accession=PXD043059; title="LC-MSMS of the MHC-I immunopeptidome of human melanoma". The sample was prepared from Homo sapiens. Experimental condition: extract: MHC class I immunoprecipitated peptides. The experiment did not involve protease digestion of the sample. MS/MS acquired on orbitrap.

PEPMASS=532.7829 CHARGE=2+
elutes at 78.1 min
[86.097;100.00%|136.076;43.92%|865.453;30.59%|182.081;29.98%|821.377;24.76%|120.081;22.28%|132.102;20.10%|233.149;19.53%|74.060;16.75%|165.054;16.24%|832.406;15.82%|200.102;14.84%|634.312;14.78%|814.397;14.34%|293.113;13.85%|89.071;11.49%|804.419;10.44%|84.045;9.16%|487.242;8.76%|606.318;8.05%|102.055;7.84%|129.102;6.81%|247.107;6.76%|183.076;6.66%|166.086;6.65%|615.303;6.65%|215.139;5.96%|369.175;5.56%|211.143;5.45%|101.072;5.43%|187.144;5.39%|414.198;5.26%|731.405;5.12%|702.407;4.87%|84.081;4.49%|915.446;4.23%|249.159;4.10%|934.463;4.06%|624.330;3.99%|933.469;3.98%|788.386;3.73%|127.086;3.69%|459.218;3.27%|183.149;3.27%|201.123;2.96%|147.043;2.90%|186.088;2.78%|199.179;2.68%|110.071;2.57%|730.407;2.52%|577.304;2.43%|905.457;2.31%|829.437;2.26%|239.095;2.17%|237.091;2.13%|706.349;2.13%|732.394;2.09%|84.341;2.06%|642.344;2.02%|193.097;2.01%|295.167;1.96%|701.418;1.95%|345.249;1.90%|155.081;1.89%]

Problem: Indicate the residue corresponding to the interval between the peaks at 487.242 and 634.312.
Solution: A difference of 147.070 is observed; it matches phenylalanine (F), residue mass 147.068.

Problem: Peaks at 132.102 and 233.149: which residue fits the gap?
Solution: Observed difference: 101.047. Matching residue: threonine (T). Residue mass: 101.048.

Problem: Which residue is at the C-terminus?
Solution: The residue is leucine or isoleucine (L/I).

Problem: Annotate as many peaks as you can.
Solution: 132.102 is y1 +L, 233.149 is y2 +T, 865.453 is y7, 200.102 is b2 +AQ, 487.242 is b4 +MR, 634.312 is b5 +F, 832.406 is b7 +PT, 933.469 is b8 +T, 215.139 is y2-H2O, 183.076 is b2-NH3, 814.397 is b7-H2O, 915.446 is b8-H2O, 606.318 is a5, 804.419 is a7, 74.060 is immonium T, 84.045 is immonium Q-NH3, 86.097 is immonium L/I, 101.072 is immonium Q, 120.081 is immonium F

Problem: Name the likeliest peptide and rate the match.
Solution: AQMRFPTTL
Confidence: high

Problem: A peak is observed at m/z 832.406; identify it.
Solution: m/z 832.406 is labelled b7, which refers to the first 7 residues (AQMRFPT), charge 1+.

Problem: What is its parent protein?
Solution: Nuclear pore complex protein Nup155 (NUP155, O75694), residues 580 to 588.

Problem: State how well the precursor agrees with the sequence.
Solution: m/z (calc) = 532.7815; error = +2.6 ppm.

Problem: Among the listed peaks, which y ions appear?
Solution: y1, y2 and y7.